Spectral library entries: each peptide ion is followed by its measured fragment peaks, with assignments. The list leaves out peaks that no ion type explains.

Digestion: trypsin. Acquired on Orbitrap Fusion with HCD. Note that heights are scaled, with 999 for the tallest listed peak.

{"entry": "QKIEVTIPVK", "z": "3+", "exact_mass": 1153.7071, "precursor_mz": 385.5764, "MZ": [120.081, 129.102, 130.086, 147.113, 169.134, 172.121, 183.113, 187.144, 197.129, 201.124, 211.108, 211.144, 215.139, 228.171, 229.119, 239.150, 240.134, 243.134, 246.181, 325.224, 341.693, 343.234, 352.235, 353.219, 370.245, 456.318, 481.277, 482.261, 499.288, 557.366, 580.345, 581.330, 656.433, 681.392, 682.384, 699.404, 785.477], "RelativeIntensity": [88, 388, 210, 490, 390, 100, 47, 136, 226, 66, 21, 35, 80, 29, 22, 54, 172, 62, 195, 64, 21, 999, 22, 98, 43, 111, 48, 89, 50, 99, 20, 55, 33, 74, 57, 32, 23], "annotation": ["b2-H2O++", "y1-H2O", "y1-NH3", "y1", "internal PV-CO", "y3++", "internal VT-H2O", "internal TI-CO", "internal PV", "internal VT", "internal EV-H2O", "internal IP", "internal TI", "y2-H2O", "internal EV", "b2-H2O", "b2-NH3", "internal IE", "y2", "y3-H2O", "b6-NH3++", "y3", "b3-H2O", "b3-NH3", "b3", "y4", "b4-H2O", "b4-NH3", "b4", "y5", "b5-H2O", "b5-NH3", "y6", "b6-H2O", "b6-NH3", "b6", "y7"]}
Estimated probability: 0.99

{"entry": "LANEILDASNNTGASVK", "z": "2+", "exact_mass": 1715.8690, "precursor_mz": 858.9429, "MZ": [147.113, 157.134, 185.128, 186.087, 199.181, 215.139, 216.098, 226.082, 227.175, 243.134, 244.093, 246.181, 299.172, 300.155, 315.130, 333.214, 338.208, 339.166, 356.218, 357.177, 400.219, 404.250, 410.204, 411.188, 417.170, 428.214, 461.272, 470.260, 513.303, 523.288, 524.272, 541.298, 562.320, 637.353, 654.383, 676.362, 752.379, 769.408, 790.406, 840.442, 877.437, 930.461, 931.452, 948.474, 1045.489, 1046.482, 1063.500, 1158.576, 1159.567, 1176.584, 1272.641, 1289.669, 1418.710], "RelativeIntensity": [103, 107, 151, 86, 41, 35, 90, 89, 50, 74, 420, 47, 257, 35, 213, 174, 70, 89, 27, 340, 145, 55, 42, 272, 18, 550, 135, 88, 170, 18, 150, 225, 111, 27, 35, 92, 20, 26, 149, 20, 399, 23, 39, 392, 55, 66, 999, 60, 90, 877, 31, 266, 88], "annotation": ["y1", "a2", "b2", "internal AN", "internal IL-CO", "internal EI-CO", "internal NT", "internal NE-H2O", "internal IL", "internal EI", "internal NE", "y2", "b3", "internal LDA", "internal ANE", "y3", "internal EIL-H2O", "internal NEI-H2O", "internal EIL", "internal NEI", "a4", "y4", "b4-H2O", "b4-NH3", "internal SNNT", "b4", "y5", "internal NEIL", "a5", "b5-H2O", "b5-NH3", "b5", "y6", "b6-NH3", "b6", "y7", "b7-NH3", "b7", "y8", "b8", "y9", "y10-H2O", "y10-NH3", "y10", "y11-H2O", "y11-NH3", "y11", "y12-H2O", "y12-NH3", "y12", "y13-NH3", "y13", "y14"]}
Estimated probability: 0.99

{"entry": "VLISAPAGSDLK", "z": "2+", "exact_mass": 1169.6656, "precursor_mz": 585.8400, "MZ": [129.102, 130.086, 141.102, 147.112, 169.097, 173.128, 183.112, 185.164, 199.180, 201.123, 213.159, 226.118, 227.175, 240.134, 260.197, 296.197, 314.207, 326.243, 327.166, 344.186, 375.223, 379.708, 385.244, 395.265, 413.275, 428.177, 466.301, 471.253, 479.762, 484.313, 519.276, 541.261, 590.315, 669.354, 687.366, 758.402, 845.434, 940.508, 958.517, 1071.599], "RelativeIntensity": [141, 44, 29, 101, 28, 62, 69, 999, 90, 117, 871, 28, 53, 78, 95, 27, 33, 70, 21, 73, 32, 72, 26, 39, 29, 124, 30, 23, 20, 21, 63, 35, 48, 31, 740, 203, 643, 28, 434, 28], "annotation": ["y1-H2O", "y1-NH3", "internal AP-CO", "y1", "internal AP", "internal IS-CO", "internal IS-H2O", "a2", "internal LI-CO", "internal IS", "b2", "internal PAG", "internal LI", "internal APA", "y2", "internal LIS-H2O", "internal LIS", "b3", "internal SAPA", "y7++", "y3", "y8++", "internal LISA", "b4-H2O", "b4", "internal PAGSD", "b5-H2O", "y10-NH3++", "y10++", "b5", "y5", "internal PAGSDL", "y6", "y7-H2O", "y7", "y8", "y9", "y10-H2O", "y10", "y11"]}
Estimated probability: 0.99

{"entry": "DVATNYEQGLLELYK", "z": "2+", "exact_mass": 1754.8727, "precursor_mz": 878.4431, "MZ": [147.112, 187.107, 215.102, 258.144, 286.139, 310.176, 387.188, 665.385, 835.488, 1092.584, 1255.648, 1369.689], "RelativeIntensity": [693, 999, 580, 214, 358, 343, 218, 229, 259, 311, 269, 203], "annotation": ["y1", "a2", "b2", "a3", "b3", "y2", "b4", "y5", "y7", "y9", "y10", "y11"]}
Estimated probability: 0.99

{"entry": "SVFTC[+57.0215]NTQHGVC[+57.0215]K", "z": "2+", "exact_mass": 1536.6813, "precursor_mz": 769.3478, "MZ": [129.102, 130.086, 133.043, 147.112, 159.112, 187.107, 221.128, 231.112, 249.123, 262.085, 289.133, 290.116, 294.155, 307.143, 334.176, 406.211, 417.214, 435.224, 463.232, 543.727, 552.238, 594.254, 600.291, 602.763, 667.291, 667.790, 676.297, 711.325, 728.350, 760.342, 760.839, 829.397, 926.419, 943.439, 1075.459, 1086.446, 1103.469, 1132.481, 1186.509, 1187.494, 1203.556, 1204.517, 1231.552, 1333.573, 1334.561, 1351.586], "RelativeIntensity": [103, 88, 93, 140, 999, 459, 155, 45, 200, 70, 74, 50, 37, 563, 196, 61, 45, 100, 388, 61, 132, 54, 414, 228, 98, 107, 356, 67, 60, 36, 38, 183, 42, 270, 27, 76, 349, 31, 39, 93, 34, 308, 40, 33, 41, 245], "annotation": ["y1-H2O", "y1-NH3", "Imm-C(cam)", "y1", "a2", "b2", "internal FT-CO", "internal FT-H2O", "internal FT", "internal TC[+57.0215]", "y2-H2O", "y2-NH3", "internal HGV", "y2", "b3", "y3", "b4-H2O", "b4", "y4", "y9-NH3++", "y9++", "y10-NH3++", "y5", "y10++", "y11-H2O++", "y11-NH3++", "y11++", "y6-NH3", "y6", "prec-H2O++", "prec-NH3++", "y7", "y8-NH3", "y8", "b9", "y9-NH3", "y9", "b10", "y10-H2O", "y10-NH3", "a11", "y10", "b11", "y11-H2O", "y11-NH3", "y11"]}
Estimated probability: 0.99

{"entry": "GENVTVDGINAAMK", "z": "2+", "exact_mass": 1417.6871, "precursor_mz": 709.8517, "MZ": [129.102, 130.086, 147.112, 159.076, 187.071, 257.124, 273.119, 278.153, 283.103, 285.155, 297.155, 301.114, 315.166, 349.190, 356.193, 372.187, 400.182, 420.227, 483.219, 484.204, 501.230, 534.269, 582.285, 704.375, 819.401, 868.397, 918.470, 1001.505, 1002.497, 1019.515, 1118.582], "RelativeIntensity": [207, 102, 196, 214, 418, 54, 91, 139, 71, 52, 104, 811, 86, 139, 56, 305, 170, 124, 86, 53, 88, 230, 78, 382, 624, 79, 462, 51, 53, 999, 114], "annotation": ["y1-H2O", "y1-NH3", "y1", "a2", "b2", "internal NAA", "a3", "y2", "b3-H2O", "internal GIN", "internal NVT-H2O", "b3", "internal NVT", "y3", "internal GINA", "a4", "b4", "y4", "b5-H2O", "b5-NH3", "b5", "y5", "b6-H2O", "y7", "y8", "b9-NH3", "y9", "y10-H2O", "y10-NH3", "y10", "y11"]}
Estimated probability: 0.99